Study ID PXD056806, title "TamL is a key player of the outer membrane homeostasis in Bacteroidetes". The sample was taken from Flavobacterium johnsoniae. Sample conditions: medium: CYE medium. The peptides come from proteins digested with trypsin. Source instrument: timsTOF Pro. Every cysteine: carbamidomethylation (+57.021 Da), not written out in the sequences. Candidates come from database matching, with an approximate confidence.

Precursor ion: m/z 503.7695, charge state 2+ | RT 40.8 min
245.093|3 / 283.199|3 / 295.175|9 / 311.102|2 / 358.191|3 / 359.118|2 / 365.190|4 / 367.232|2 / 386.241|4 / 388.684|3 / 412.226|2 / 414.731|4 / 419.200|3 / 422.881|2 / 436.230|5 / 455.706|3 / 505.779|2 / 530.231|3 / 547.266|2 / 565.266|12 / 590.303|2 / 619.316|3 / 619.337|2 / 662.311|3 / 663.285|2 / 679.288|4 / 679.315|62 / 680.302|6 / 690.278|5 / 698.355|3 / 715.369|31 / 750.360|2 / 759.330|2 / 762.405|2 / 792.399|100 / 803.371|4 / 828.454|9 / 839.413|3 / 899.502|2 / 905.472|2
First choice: TLINENFR
Conf.: almost certain
Also possible: n/a
Mods: none
Error: +0.1 ppm
Bond coverage: 5 of 7
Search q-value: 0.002
Source protein: Ribosomal RNA small subunit methyltransferase H (rsmH, A5FIX6)
Taxon: Flavobacterium johnsoniae
Measured neutral mass: 1005.524 Da
Peak assignments:
792.399 → y6
679.315 → y5
565.266 → y4
436.230 → y3
419.200 → y3-NH3
905.472 → y7
547.266 → y4-H2O